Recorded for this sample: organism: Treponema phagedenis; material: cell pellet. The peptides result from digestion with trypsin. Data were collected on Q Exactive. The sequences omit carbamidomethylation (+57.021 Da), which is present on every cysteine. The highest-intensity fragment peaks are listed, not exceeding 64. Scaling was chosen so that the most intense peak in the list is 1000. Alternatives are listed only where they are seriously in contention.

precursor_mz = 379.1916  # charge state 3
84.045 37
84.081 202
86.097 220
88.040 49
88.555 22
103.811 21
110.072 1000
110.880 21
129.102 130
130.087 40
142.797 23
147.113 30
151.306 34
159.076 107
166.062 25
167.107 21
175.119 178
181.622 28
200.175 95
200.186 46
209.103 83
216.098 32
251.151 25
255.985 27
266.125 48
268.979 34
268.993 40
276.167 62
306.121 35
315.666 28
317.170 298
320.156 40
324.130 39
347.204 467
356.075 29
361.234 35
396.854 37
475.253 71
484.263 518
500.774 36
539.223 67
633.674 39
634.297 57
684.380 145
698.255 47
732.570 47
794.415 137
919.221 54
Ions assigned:
- 175.12: y1
- 276.17: y2
- 347.20: y3
- 484.26: y4
- 684.38: y6
- 475.25: y8^2+
- 317.17: y8^3+
- 324.13: b3
- 539.22: b5
- 306.12: b3-H2O
- 634.30: b6-H2O
- 88.04: a1
- 159.08: a2
- 209.10: AH internal
- 216.10: QS internal
- 251.15: LH internal
- 266.13: HQ internal
- 84.05: immonium Q-NH3
- 86.10: immonium L/I
- 110.07: immonium H
Proposed peptide: DAHQSLHATR - very high
Mods: none
Bonds covered: 8 of 9
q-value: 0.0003
Residues whose order the peaks leave open: D1-A2